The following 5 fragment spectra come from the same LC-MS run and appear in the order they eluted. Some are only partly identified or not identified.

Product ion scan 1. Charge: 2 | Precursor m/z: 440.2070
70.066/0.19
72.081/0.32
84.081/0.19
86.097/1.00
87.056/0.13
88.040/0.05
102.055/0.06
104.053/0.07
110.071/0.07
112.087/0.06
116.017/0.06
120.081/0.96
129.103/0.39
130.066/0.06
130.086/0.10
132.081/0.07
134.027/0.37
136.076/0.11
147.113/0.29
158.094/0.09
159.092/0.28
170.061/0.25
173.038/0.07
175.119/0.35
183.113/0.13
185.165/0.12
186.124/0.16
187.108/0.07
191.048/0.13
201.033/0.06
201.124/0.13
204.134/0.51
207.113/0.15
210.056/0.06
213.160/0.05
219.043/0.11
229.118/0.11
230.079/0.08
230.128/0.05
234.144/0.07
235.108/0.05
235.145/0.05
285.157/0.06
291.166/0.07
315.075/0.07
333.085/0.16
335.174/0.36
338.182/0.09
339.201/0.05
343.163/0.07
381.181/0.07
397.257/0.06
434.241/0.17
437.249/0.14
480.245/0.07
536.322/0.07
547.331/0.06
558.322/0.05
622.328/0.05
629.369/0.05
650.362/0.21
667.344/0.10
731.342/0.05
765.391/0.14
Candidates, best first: {"C(cam)GN(deam)LVMGK": "probable, 90%"}
Theoretical neutral mass: 878.3990 Da
Ions assigned:
70.066/0.19 [?]
72.081/0.32 [imm V]
84.081/0.19 [imm K-17]
86.097/1.00 [imm L/I]
87.056/0.13 [?]
88.040/0.05 [?]
102.055/0.06 [?]
104.053/0.07 [imm M]
110.071/0.07 [?]
112.087/0.06 [?]
116.017/0.06 [?]
120.081/0.96 [?]
129.103/0.39 [y1-18]
130.066/0.06 [?]
130.086/0.10 [y1-17]
132.081/0.07 [?]
134.027/0.37 [?]
136.076/0.11 [?]
147.113/0.29 [y1]
158.094/0.09 [?]
159.092/0.28 [?]
170.061/0.25 [?]
173.038/0.07 [?]
175.119/0.35 [?]
183.113/0.13 [?]
185.165/0.12 [?]
186.124/0.16 [y2-18]
187.108/0.07 [y2-17]
191.048/0.13 [?]
201.033/0.06 [?]
201.124/0.13 [?]
204.134/0.51 [y2]
207.113/0.15 [?]
210.056/0.06 [?]
213.160/0.05 [?]
219.043/0.11 [?]
229.118/0.11 [?]
230.079/0.08 [?]
230.128/0.05 [?]
234.144/0.07 [?]
235.108/0.05 [?]
235.145/0.05 [?]
285.157/0.06 [?]
291.166/0.07 [?]
315.075/0.07 [b3-18]
333.085/0.16 [b3]
335.174/0.36 [y3]
338.182/0.09 [?]
339.201/0.05 [?]
343.163/0.07 [?]
381.181/0.07 [?]
397.257/0.06 [?]
434.241/0.17 [y4]
437.249/0.14 [?]
480.245/0.07 [?]
536.322/0.07 [?]
547.331/0.06 [y5]
558.322/0.05 [?]
622.328/0.05 [?]
629.369/0.05 [?]
650.362/0.21 [?]
667.344/0.10 [?]
731.342/0.05 [?]
765.391/0.14 [?]

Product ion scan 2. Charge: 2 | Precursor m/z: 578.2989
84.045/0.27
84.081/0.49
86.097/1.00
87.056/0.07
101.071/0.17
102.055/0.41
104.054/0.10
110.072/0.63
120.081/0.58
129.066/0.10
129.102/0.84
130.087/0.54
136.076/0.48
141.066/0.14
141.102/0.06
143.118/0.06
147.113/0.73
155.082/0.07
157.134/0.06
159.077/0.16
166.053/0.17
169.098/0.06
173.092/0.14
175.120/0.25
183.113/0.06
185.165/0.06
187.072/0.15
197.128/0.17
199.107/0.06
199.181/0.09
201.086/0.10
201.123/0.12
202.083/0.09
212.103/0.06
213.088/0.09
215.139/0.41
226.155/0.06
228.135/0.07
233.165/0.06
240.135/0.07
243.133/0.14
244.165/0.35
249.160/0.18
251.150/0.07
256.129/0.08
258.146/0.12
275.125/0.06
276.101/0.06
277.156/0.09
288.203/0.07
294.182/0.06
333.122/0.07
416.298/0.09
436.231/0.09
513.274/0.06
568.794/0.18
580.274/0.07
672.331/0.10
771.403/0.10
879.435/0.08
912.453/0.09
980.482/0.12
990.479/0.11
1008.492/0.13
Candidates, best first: {"ELFREFGEK at M+1": "secure, 98%"}
Theoretical neutral mass: 1153.5768 Da
Ions assigned:
84.045/0.27 [imm E-18]
84.081/0.49 [imm K-17]
86.097/1.00 [imm L/I]
87.056/0.07 [?]
101.071/0.17 [?]
102.055/0.41 [a1]
104.054/0.10 [?]
110.072/0.63 [?]
120.081/0.58 [imm F]
129.066/0.10 [?]
129.102/0.84 [y1-18]
130.087/0.54 [y1-17]
136.076/0.48 [?]
141.066/0.14 [?]
141.102/0.06 [?]
143.118/0.06 [?]
147.113/0.73 [y1]
155.082/0.07 [?]
157.134/0.06 [?]
159.077/0.16 [?]
166.053/0.17 [?]
169.098/0.06 [?]
173.092/0.14 [?]
175.120/0.25 [?]
183.113/0.06 [?]
185.165/0.06 [?]
187.072/0.15 [?]
197.128/0.17 [?]
199.107/0.06 [?]
199.181/0.09 [?]
201.086/0.10 [?]
201.123/0.12 [?]
202.083/0.09 [?]
212.103/0.06 [?]
213.088/0.09 [?]
215.139/0.41 [a2]
226.155/0.06 [?]
228.135/0.07 [?]
233.165/0.06 [?]
240.135/0.07 [?]
243.133/0.14 [b2]
244.165/0.35 [?]
249.160/0.18 [?]
251.150/0.07 [?]
256.129/0.08 [?]
258.146/0.12 [y2-18]
275.125/0.06 [?]
276.101/0.06 [?]
277.156/0.09 [?]
288.203/0.07 [?]
294.182/0.06 [?]
333.122/0.07 [?]
416.298/0.09 [?]
436.231/0.09 [?]
513.274/0.06 [y8^2]
568.794/0.18 [precursor-18^2]
580.274/0.07 [?]
672.331/0.10 [?]
771.403/0.10 [?]
879.435/0.08 [b7]
912.453/0.09 [y7]
980.482/0.12 [?]
990.479/0.11 [?]
1008.492/0.13 [?]

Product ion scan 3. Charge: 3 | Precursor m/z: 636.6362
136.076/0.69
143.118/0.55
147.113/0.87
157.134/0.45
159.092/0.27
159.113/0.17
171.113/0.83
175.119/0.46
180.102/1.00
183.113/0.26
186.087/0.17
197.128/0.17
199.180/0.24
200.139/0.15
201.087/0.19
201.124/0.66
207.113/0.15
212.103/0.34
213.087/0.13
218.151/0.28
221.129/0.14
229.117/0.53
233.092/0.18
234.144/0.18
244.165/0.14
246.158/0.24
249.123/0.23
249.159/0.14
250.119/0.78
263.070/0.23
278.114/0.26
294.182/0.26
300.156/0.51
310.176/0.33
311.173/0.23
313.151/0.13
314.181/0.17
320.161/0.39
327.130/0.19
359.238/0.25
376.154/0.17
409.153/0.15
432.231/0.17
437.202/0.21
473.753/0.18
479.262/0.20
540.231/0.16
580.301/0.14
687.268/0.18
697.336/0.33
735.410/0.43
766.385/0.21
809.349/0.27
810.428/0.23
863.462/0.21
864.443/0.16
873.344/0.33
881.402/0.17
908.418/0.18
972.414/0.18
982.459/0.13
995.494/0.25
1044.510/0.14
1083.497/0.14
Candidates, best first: {"KDDITNHTTDWTGQFK at M+1": "probable, 85%", "KDDITN(deam)HTTDWTGQFK": "outside chance, 5%"}
Theoretical neutral mass: 1905.8857 Da
Ions assigned for the leading candidate:
136.076/0.69 [?]
143.118/0.55 [?]
147.113/0.87 [y1]
157.134/0.45 [?]
159.092/0.27 [imm W]
159.113/0.17 [?]
171.113/0.83 [?]
175.119/0.46 [?]
180.102/1.00 [?]
183.113/0.26 [?]
186.087/0.17 [?]
197.128/0.17 [?]
199.180/0.24 [?]
200.139/0.15 [?]
201.087/0.19 [?]
201.124/0.66 [?]
207.113/0.15 [?]
212.103/0.34 [?]
213.087/0.13 [?]
218.151/0.28 [?]
221.129/0.14 [?]
229.117/0.53 [?]
233.092/0.18 [?]
234.144/0.18 [?]
244.165/0.14 [?]
246.158/0.24 [?]
249.123/0.23 [?]
249.159/0.14 [?]
250.119/0.78 [?]
263.070/0.23 [?]
278.114/0.26 [?]
294.182/0.26 [y2]
300.156/0.51 [?]
310.176/0.33 [?]
311.173/0.23 [?]
313.151/0.13 [?]
314.181/0.17 [?]
320.161/0.39 [?]
327.130/0.19 [?]
359.238/0.25 [?]
376.154/0.17 [?]
409.153/0.15 [?]
432.231/0.17 [?]
437.202/0.21 [?]
473.753/0.18 [?]
479.262/0.20 [y4]
540.231/0.16 [?]
580.301/0.14 [y5]
687.268/0.18 [?]
697.336/0.33 [?]
735.410/0.43 [?]
766.385/0.21 [y6]
809.349/0.27 [?]
810.428/0.23 [?]
863.462/0.21 [?]
864.443/0.16 [?]
873.344/0.33 [?]
881.402/0.17 [y7]
908.418/0.18 [b8-17]
972.414/0.18 [?]
982.459/0.13 [y8]
995.494/0.25 [?]
1044.510/0.14 [?]
1083.497/0.14 [y9]

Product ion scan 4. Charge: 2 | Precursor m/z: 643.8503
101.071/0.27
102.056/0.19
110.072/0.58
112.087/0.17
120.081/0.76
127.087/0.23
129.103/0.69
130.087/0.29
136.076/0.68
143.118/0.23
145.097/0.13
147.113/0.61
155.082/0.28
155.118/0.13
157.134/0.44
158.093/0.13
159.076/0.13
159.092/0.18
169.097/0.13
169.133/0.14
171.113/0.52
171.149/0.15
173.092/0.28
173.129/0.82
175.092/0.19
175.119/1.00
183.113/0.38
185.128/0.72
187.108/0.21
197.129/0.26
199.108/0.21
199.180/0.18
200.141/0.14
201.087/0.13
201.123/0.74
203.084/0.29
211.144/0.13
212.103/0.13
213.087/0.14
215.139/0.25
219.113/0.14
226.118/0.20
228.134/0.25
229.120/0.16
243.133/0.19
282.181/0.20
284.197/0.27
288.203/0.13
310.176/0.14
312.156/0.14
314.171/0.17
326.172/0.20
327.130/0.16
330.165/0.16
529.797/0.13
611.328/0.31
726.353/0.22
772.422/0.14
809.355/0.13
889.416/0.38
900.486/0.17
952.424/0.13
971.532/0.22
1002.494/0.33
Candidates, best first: {"IGILYDGEHIR at M+1": "secure, 99%"}
Theoretical neutral mass: 1284.6826 Da
Ions assigned:
101.071/0.27 [?]
102.056/0.19 [imm E]
110.072/0.58 [imm H]
112.087/0.17 [imm R-17]
120.081/0.76 [?]
127.087/0.23 [?]
129.103/0.69 [?]
130.087/0.29 [?]
136.076/0.68 [imm Y]
143.118/0.23 [a2]
145.097/0.13 [?]
147.113/0.61 [?]
155.082/0.28 [?]
155.118/0.13 [?]
157.134/0.44 [?]
158.093/0.13 [y1-17]
159.076/0.13 [?]
159.092/0.18 [?]
169.097/0.13 [?]
169.133/0.14 [?]
171.113/0.52 [b2]
171.149/0.15 [?]
173.092/0.28 [?]
173.129/0.82 [?]
175.092/0.19 [?]
175.119/1.00 [y1]
183.113/0.38 [?]
185.128/0.72 [?]
187.108/0.21 [?]
197.129/0.26 [?]
199.108/0.21 [?]
199.180/0.18 [?]
200.141/0.14 [?]
201.087/0.13 [?]
201.123/0.74 [?]
203.084/0.29 [?]
211.144/0.13 [?]
212.103/0.13 [?]
213.087/0.14 [?]
215.139/0.25 [?]
219.113/0.14 [?]
226.118/0.20 [?]
228.134/0.25 [?]
229.120/0.16 [?]
243.133/0.19 [?]
282.181/0.20 [?]
284.197/0.27 [b3]
288.203/0.13 [y2]
310.176/0.14 [?]
312.156/0.14 [?]
314.171/0.17 [?]
326.172/0.20 [?]
327.130/0.16 [?]
330.165/0.16 [?]
529.797/0.13 [?]
611.328/0.31 [y5]
726.353/0.22 [y6]
772.422/0.14 [?]
809.355/0.13 [?]
889.416/0.38 [y7]
900.486/0.17 [?]
952.424/0.13 [?]
971.532/0.22 [?]
1002.494/0.33 [y8]

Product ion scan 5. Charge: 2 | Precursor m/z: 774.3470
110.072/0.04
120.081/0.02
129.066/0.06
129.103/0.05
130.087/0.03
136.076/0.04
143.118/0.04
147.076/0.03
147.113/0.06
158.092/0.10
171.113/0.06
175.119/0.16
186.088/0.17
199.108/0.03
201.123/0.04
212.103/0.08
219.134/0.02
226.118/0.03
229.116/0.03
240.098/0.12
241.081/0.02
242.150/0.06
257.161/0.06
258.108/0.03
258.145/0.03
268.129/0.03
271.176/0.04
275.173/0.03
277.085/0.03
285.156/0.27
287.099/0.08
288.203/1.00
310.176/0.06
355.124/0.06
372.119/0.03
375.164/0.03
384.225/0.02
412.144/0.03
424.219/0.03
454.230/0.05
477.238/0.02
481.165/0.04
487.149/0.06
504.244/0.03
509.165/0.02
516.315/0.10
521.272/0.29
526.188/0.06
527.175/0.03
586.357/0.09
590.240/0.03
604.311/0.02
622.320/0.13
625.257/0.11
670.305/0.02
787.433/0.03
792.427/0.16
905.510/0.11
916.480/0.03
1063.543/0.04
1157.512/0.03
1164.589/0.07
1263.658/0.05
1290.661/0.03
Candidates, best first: none found

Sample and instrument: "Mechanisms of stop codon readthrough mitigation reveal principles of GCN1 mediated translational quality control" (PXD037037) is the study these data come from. Species in the dataset: Caenorhabditis elegans and Homo sapiens. The digesting enzyme was trypsin. Fragmentation by HCD; spectra measured on Q Exactive HF.